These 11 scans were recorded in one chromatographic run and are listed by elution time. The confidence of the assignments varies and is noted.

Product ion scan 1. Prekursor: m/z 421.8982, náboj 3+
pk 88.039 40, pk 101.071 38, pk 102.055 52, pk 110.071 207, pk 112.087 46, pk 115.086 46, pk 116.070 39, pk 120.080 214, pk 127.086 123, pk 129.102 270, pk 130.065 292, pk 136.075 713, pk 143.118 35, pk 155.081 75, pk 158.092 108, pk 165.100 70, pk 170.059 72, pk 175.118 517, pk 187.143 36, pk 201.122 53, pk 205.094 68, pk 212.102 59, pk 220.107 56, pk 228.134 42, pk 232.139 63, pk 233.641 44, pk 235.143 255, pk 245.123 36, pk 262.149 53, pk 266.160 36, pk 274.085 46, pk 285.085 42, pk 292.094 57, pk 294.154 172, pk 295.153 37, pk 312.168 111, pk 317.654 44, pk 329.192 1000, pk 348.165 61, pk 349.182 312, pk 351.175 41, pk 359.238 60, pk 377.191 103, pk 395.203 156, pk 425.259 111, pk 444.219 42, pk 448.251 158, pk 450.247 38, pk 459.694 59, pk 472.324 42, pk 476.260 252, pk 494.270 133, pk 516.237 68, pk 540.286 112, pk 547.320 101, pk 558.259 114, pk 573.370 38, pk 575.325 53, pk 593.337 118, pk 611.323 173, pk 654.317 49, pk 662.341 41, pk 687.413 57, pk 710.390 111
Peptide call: [Carbamidomethyl]-VHTVVLNDPGR - 0.60 or VH[Carbamidomethyl]TVVLNDPGR - 0.10 or another sequence or form - 0.30
Fragment assignments for the first candidate: 175.118 -> y(1), 232.139 -> y(2), 329.192 -> y(3), 165.100 -> y(3)²⁺, 444.219 -> y(4), 558.259 -> y(5), 294.154 -> b(2), 395.203 -> b(3), 494.270 -> b(4), 593.337 -> b(5), 158.092 -> y(1)-NH3, 312.168 -> y(3)-NH3, 654.317 -> y(6)-NH3, 377.191 -> b(3)-H2O, 476.260 -> b(4)-H2O, 575.325 -> b(5)-H2O, 129.102 -> a(1), 266.160 -> a(2), 127.086 -> internal PG-CO, 155.081 -> internal PG, 201.122 -> internal TV, 228.134 -> internal LN, 88.039 -> imm D, 110.071 -> imm H, 112.087 -> imm R-NH3

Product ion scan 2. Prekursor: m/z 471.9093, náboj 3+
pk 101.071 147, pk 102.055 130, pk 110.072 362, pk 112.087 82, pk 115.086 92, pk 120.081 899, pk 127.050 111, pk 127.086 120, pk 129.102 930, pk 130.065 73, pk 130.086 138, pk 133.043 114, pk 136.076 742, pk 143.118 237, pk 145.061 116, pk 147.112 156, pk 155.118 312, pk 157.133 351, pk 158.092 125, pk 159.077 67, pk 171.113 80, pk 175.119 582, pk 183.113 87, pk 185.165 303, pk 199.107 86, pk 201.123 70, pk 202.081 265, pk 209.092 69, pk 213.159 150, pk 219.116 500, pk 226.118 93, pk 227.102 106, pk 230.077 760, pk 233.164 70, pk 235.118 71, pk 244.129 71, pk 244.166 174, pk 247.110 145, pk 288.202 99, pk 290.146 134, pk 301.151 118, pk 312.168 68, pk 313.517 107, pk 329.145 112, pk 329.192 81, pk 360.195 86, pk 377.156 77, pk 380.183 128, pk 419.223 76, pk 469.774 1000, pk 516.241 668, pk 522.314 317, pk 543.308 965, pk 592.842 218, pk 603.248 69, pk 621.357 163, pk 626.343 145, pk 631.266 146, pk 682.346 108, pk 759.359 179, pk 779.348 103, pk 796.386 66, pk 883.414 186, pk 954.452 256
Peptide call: M[Oxidation]VLVASNC[Carbamidomethyl]PHLR picked at isotope +1 - 0.99
Fragment assignments: 175.119 -> y(1), 288.202 -> y(2), 522.314 -> y(4), 682.346 -> y(5), 796.386 -> y(6), 883.414 -> y(7), 954.452 -> y(8), 247.110 -> b(2), 360.195 -> b(3), 158.092 -> y(1)-NH3, 779.348 -> y(6)-NH3, 183.113 -> b(2)-CH4SO, 219.116 -> a(2), 110.072 -> imm H, 112.087 -> imm R-NH3, 133.043 -> imm C(cam)

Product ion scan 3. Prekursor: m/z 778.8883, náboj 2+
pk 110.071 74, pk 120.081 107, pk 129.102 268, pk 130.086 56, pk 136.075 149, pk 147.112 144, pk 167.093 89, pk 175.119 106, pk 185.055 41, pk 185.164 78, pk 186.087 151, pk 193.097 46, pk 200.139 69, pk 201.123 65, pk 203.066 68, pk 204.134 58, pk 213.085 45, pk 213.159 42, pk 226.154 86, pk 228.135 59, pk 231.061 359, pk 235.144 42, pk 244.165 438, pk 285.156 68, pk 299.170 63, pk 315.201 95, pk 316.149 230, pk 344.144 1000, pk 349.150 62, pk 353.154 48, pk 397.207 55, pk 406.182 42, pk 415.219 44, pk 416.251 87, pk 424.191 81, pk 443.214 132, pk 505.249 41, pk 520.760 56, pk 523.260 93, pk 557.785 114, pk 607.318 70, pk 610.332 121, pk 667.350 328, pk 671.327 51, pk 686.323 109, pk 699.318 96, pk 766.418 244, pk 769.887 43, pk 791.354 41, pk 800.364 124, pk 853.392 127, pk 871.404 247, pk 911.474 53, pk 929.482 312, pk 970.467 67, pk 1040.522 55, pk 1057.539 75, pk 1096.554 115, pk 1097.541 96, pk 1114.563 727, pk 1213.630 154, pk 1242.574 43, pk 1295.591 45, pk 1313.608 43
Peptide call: DDLVGQYVGH[Carbamidomethyl]TAPK - 0.90
Fragment assignments: 147.112 -> y(1), 244.165 -> y(2), 315.201 -> y(3), 416.251 -> y(4), 610.332 -> y(5), 667.350 -> y(6), 766.418 -> y(7), 929.482 -> y(8), 1057.539 -> y(9), 1114.563 -> y(10), 557.785 -> y(10)²⁺, 1213.630 -> y(11), 607.318 -> y(11)²⁺, 231.061 -> b(2), 344.144 -> b(3), 443.214 -> b(4), 791.354 -> b(7), 1242.574 -> b(11), 1313.608 -> b(12), 129.102 -> y(1)-H2O, 130.086 -> y(1)-NH3, 226.154 -> y(2)-H2O, 911.474 -> y(8)-H2O, 1040.522 -> y(9)-NH3, 520.760 -> y(9)-NH3²⁺, 1096.554 -> y(10)-H2O, 1097.541 -> y(10)-NH3, 1295.591 -> b(12)-H2O, 203.066 -> a(2), 316.149 -> a(3), 415.219 -> a(4), 769.887 -> precursor-H2O²⁺, 185.164 -> internal LV-CO, 186.087 -> internal GQ, 213.159 -> internal LV, 285.156 -> internal VGQ, 349.150 -> internal GQY, 353.154 -> internal GH[Carbamidomethyl]T, 424.191 -> internal GH[Carbamidomethyl]TA, 110.071 -> imm H, 136.075 -> imm Y

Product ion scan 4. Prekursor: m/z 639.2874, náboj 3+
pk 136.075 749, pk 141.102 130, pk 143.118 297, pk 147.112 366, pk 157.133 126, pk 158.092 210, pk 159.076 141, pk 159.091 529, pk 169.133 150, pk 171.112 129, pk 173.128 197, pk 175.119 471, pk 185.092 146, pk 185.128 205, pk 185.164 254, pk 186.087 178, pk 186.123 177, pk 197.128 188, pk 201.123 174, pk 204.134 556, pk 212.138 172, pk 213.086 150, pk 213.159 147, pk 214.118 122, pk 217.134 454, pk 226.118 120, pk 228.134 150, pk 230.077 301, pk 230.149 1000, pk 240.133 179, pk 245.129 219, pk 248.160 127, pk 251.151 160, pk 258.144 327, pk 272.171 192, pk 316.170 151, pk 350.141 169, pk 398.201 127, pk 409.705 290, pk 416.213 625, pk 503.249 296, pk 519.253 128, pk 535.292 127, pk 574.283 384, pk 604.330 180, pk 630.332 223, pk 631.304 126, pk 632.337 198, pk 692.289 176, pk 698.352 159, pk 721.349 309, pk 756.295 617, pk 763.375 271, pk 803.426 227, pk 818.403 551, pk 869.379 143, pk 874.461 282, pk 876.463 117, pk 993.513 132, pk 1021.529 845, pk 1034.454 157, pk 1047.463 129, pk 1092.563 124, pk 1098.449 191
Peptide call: HLM[Oxidation]ED[Carbamidomethyl]GLGGDPFASPDGK - 0.35 or HLM[Oxidation]E[Carbamidomethyl]DGLGGDPFASPDGK - 0.30 or another sequence or form - 0.35
Fragment assignments for the first candidate: 147.112 -> y(1), 204.134 -> y(2), 416.213 -> y(4), 503.249 -> y(5), 574.283 -> y(6), 721.349 -> y(7), 818.403 -> y(8), 409.705 -> y(8)²⁺, 1047.463 -> y(11), 251.151 -> b(2), 350.141 -> b(5)²⁺, 756.295 -> b(6), 869.379 -> b(7), 1098.449 -> b(10), 186.123 -> y(2)-H2O, 398.201 -> y(4)-H2O, 1034.454 -> b(10)-CH4SO, 228.134 -> internal GLG, 230.077 -> internal GGD

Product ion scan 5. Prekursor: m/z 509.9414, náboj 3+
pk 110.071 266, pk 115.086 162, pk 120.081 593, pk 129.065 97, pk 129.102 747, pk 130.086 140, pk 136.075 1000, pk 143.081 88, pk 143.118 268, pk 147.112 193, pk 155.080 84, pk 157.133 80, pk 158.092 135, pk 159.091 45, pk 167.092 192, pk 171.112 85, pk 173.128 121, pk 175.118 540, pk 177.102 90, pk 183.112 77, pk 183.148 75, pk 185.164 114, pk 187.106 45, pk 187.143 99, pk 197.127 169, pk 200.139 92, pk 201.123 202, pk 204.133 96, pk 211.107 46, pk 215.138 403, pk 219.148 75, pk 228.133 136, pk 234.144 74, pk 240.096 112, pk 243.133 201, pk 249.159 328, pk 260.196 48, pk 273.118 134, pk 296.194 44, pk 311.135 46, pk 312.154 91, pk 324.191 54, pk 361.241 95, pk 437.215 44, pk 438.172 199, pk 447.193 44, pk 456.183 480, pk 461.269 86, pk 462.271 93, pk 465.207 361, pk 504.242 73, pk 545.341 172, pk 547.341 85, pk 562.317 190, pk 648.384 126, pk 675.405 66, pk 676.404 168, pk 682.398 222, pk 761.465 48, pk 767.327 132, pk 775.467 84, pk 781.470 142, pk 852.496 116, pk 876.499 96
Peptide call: [Carbamidomethyl]-HSSSPVDLTSVTLK - 0.70 or H[Carbamidomethyl]SSSPVDLTSVTLK - 0.05 or another sequence or form - 0.25
Fragment assignments for the first candidate: 147.112 -> y(1), 260.196 -> y(2), 361.241 -> y(3), 547.341 -> y(5), 648.384 -> y(6), 761.465 -> y(7), 876.499 -> y(8), 456.183 -> b(4), 767.327 -> b(7), 129.102 -> y(1)-H2O, 130.086 -> y(1)-NH3, 438.172 -> b(4)-H2O, 167.092 -> a(1), 110.071 -> imm H

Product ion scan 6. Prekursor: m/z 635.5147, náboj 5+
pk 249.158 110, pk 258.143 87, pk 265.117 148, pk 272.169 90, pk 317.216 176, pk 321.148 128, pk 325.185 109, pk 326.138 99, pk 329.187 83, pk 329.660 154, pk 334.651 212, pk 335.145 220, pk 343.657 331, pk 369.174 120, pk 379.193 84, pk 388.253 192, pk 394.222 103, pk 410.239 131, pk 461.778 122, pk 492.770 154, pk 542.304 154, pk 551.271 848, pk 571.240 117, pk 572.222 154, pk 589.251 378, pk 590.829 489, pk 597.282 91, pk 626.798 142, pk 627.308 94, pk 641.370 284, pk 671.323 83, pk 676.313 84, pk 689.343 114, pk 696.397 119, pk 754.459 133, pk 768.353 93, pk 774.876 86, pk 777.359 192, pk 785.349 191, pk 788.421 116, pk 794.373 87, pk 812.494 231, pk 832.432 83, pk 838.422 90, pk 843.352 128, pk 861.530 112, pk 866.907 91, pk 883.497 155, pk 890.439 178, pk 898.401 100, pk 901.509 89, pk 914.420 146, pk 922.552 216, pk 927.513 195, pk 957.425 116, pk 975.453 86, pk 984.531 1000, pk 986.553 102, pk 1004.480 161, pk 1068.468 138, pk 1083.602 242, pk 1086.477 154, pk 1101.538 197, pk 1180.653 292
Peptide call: NSGKDSPVEYINTH[Carbamidomethyl]GTSTPVGDVMELGAIK - 0.15 or NSGKDSPVEYINTHGTSTPVGD[Carbamidomethyl]VMELGAIK - 0.05 or NSGKDSPVEYINTHGTSTPVGDVME[Carbamidomethyl]LGAIK - 0.05 or NSGKDSPVEYINTHGTSTPVGDVM[Carbamidomethyl]ELGAIK - 0.05 or another sequence or form - 0.70
Fragment assignments for the first candidate: 388.253 -> y(4), 589.251 -> b(6), 343.657 -> b(7)²⁺, 914.420 -> b(9), 571.240 -> b(6)-H2O, 572.222 -> b(6)-NH3, 334.651 -> b(7)-H2O²⁺, 335.145 -> b(7)-NH3²⁺, 768.353 -> b(8)-NH3

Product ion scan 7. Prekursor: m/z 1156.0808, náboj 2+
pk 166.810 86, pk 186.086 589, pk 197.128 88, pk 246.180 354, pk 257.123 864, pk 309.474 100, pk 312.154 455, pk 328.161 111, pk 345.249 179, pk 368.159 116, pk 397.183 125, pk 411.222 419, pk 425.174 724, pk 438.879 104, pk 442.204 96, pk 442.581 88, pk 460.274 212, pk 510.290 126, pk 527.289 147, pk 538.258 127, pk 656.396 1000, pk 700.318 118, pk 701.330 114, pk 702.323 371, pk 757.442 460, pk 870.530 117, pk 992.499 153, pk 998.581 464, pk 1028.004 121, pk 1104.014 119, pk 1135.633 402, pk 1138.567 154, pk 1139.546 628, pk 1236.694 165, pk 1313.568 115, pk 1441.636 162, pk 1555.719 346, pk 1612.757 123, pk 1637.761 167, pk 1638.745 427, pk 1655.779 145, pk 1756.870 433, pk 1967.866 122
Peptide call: unknown

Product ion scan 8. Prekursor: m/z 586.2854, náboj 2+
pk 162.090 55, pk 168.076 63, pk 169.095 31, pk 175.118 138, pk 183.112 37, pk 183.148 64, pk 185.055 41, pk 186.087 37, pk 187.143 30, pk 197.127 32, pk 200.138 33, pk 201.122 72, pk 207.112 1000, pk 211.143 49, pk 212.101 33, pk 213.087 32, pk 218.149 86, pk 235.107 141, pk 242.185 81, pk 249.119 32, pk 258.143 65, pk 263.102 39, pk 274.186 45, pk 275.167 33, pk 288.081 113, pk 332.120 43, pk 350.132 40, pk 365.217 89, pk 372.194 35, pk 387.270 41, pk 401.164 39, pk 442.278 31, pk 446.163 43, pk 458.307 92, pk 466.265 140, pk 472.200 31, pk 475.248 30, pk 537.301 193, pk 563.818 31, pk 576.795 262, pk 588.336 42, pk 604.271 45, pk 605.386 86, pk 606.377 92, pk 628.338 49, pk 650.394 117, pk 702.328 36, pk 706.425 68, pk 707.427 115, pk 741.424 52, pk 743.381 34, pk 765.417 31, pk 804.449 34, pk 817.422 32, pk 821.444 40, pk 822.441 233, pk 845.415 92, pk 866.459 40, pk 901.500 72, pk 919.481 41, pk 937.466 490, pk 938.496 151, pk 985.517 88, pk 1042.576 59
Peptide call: SFDD[Carbamidomethyl]LATFAK - 0.75 or another sequence or form - 0.25
Fragment assignments: 218.149 -> y(2), 365.217 -> y(3), 466.265 -> y(4), 537.301 -> y(5), 650.394 -> y(6), 822.441 -> y(7), 937.466 -> y(8), 235.107 -> b(2), 350.132 -> b(3), 200.138 -> y(2)-H2O, 201.122 -> y(2)-NH3, 332.120 -> b(3)-H2O, 207.112 -> a(2), 263.102 -> internal FD, 288.081 -> internal DD[Carbamidomethyl], 401.164 -> internal DD[Carbamidomethyl]L, 472.200 -> internal DD[Carbamidomethyl]LA

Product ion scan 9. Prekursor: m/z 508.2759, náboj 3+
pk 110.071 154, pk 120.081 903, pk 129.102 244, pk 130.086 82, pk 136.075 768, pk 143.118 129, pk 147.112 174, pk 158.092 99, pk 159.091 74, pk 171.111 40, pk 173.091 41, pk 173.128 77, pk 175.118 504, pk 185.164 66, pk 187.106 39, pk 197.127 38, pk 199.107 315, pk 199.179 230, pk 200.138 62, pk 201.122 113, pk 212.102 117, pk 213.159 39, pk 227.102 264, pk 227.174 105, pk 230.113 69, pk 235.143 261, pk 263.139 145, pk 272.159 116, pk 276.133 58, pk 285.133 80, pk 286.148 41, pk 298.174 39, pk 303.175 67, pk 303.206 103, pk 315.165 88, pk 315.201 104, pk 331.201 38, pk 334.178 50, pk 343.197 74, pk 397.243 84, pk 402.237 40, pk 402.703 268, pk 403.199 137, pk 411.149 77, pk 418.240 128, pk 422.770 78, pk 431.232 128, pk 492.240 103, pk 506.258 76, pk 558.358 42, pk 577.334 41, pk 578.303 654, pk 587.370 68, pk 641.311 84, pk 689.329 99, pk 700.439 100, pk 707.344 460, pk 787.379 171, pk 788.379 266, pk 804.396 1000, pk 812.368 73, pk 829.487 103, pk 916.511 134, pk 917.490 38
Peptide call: YVATGLLPEFQQR picked at isotope +1 - 0.99
Fragment assignments: 175.118 -> y(1), 303.175 -> y(2), 431.232 -> y(3), 578.303 -> y(4), 707.344 -> y(5), 804.396 -> y(6), 402.703 -> y(6)²⁺, 917.490 -> y(7), 263.139 -> b(2), 334.178 -> b(3), 492.240 -> b(5), 158.092 -> y(1)-NH3, 286.148 -> y(2)-NH3, 689.329 -> y(5)-H2O, 787.379 -> y(6)-NH3, 235.143 -> a(2), 143.118 -> internal VA-CO, 171.111 -> internal VA, 173.091 -> internal AT, 199.107 -> internal PE-CO, 199.179 -> internal LL-CO, 212.102 -> internal ATG-H2O, 227.102 -> internal PE, 227.174 -> internal LL, 230.113 -> internal ATG, 272.159 -> internal VAT, 276.133 -> internal FQ, 343.197 -> internal ATGL, 120.081 -> imm F, 136.075 -> imm Y, 788.379 -> y(6)-NH3+i

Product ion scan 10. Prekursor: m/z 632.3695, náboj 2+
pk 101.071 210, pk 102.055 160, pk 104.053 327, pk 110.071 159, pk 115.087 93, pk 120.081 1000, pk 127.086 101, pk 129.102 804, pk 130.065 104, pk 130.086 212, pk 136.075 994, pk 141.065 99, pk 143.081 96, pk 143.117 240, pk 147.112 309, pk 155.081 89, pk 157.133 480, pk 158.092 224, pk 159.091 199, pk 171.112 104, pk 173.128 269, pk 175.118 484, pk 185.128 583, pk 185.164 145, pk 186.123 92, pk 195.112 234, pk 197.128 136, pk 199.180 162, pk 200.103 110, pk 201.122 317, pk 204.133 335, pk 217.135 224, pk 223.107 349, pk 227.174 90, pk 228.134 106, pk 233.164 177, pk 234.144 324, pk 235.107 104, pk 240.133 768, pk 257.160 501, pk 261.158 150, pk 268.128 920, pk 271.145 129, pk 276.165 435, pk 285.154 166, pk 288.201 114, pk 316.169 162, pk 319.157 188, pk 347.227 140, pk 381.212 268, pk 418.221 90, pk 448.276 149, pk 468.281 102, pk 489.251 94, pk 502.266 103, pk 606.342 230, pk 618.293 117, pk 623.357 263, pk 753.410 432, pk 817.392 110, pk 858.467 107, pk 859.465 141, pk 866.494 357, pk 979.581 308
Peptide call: [Carbamidomethyl]-QVLLFSATLSK - 0.50 or another sequence or form - 0.50
Fragment assignments: 147.112 -> y(1), 234.144 -> y(2), 347.227 -> y(3), 448.276 -> y(4), 606.342 -> y(6), 753.410 -> y(7), 866.494 -> y(8), 979.581 -> y(9), 285.154 -> b(2), 129.102 -> y(1)-H2O, 130.086 -> y(1)-NH3, 268.128 -> b(2)-NH3, 381.212 -> b(3)-NH3, 158.092 -> a(1), 257.160 -> a(2), 623.357 -> precursor-H2O²⁺, 101.071 -> imm Q, 120.081 -> imm F

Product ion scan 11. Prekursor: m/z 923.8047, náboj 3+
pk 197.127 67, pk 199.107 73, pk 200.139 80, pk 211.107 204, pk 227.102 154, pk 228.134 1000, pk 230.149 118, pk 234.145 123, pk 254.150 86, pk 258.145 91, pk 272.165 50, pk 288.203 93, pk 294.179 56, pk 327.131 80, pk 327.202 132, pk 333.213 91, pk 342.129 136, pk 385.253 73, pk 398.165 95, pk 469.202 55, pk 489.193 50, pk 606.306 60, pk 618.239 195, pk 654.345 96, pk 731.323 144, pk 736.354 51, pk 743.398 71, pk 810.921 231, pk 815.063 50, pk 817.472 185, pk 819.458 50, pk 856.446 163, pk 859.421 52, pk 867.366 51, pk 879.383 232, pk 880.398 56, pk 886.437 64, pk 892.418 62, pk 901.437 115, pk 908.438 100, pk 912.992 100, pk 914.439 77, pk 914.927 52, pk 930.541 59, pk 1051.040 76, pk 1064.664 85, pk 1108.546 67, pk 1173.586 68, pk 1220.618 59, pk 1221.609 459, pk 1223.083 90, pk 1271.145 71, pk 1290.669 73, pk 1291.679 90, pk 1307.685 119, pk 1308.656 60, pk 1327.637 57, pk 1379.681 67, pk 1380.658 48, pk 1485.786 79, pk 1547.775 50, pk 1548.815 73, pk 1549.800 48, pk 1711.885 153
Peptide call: VQVPEDFEIPEPRPLSVTEGTDVSK picked at isotope +1 - 0.90
Fragment assignments: 234.145 -> y(2), 333.213 -> y(3), 606.306 -> y(6), 1485.786 -> y(14), 743.398 -> y(14)²⁺, 1711.885 -> y(16), 856.446 -> y(16)²⁺, 912.992 -> y(17)²⁺, 1051.040 -> y(19)²⁺, 1108.546 -> y(20)²⁺, 1221.609 -> y(22)²⁺, 1271.145 -> y(23)²⁺, 228.134 -> b(2), 327.202 -> b(3), 1380.658 -> b(12), 211.107 -> b(2)-NH3, 200.139 -> a(2), 197.127 -> internal VP, 199.107 -> internal PE-CO, 227.102 -> internal PE, 342.129 -> internal PED, 618.239 -> internal PEDFE, 731.323 -> internal PEDFEI

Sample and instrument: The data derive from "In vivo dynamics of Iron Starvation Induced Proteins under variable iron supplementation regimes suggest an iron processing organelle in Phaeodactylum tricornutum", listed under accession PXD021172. Sample origin: Phaeodactylum tricornutum. Experimental condition: material: cells. The digest was prepared with trypsin. Which instrument? Q Exactive Plus.